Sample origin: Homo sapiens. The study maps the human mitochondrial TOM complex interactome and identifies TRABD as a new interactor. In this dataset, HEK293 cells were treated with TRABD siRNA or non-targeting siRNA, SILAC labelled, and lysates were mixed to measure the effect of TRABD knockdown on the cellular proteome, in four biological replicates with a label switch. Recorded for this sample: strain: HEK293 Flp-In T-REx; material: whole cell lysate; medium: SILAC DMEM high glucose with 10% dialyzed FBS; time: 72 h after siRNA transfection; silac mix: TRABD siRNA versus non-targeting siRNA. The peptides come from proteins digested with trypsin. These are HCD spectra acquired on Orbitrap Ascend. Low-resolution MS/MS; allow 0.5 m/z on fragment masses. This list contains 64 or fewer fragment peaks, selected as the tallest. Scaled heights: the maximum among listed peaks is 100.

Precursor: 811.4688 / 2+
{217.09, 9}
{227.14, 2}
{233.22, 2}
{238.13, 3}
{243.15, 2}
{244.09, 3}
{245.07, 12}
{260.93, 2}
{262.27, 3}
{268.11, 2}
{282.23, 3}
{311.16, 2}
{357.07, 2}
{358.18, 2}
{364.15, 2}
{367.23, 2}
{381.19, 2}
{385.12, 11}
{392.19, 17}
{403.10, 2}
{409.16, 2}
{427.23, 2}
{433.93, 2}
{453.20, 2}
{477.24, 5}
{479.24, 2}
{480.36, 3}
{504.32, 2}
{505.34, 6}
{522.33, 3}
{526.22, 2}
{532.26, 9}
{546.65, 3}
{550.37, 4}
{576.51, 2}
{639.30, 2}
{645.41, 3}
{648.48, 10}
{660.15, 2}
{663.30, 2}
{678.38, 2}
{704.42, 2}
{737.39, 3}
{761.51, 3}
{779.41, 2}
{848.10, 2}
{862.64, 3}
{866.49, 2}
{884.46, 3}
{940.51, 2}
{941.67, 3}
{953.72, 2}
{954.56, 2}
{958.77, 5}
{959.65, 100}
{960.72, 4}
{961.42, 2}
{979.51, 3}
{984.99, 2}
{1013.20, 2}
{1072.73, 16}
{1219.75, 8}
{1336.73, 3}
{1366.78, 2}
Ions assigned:
ion	m/z
y2	282.23
y6	648.48
y7	761.51
y8	862.64
y9	959.65
y9(2+)	480.36
y10	1072.73
y11	1219.75
y12	1366.78
b5	550.37
b6	663.30
y9-18	941.67
b3-18	238.13
b4-18	385.12
b5-18	532.26
b6-18	645.41
a5	522.33
y9+i	960.72
Matches:
1) SAPFFIPTIPGLVPR[Label:13C(6)15N(4)] (99%)
Modifications: a heavy SILAC label on R15
Chemical formula: C73[13C]6H122N14[15N]4O18
Calculated mass: 1620.9267 Da
Error: -2.3 ppm
Backbone bonds with an ion: 8 of 14
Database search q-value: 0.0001
Organism: Homo sapiens
Measured neutral mass: 1620.923 Da
Residues the ladder does not order: S1-P3, P10-V13, P14-R15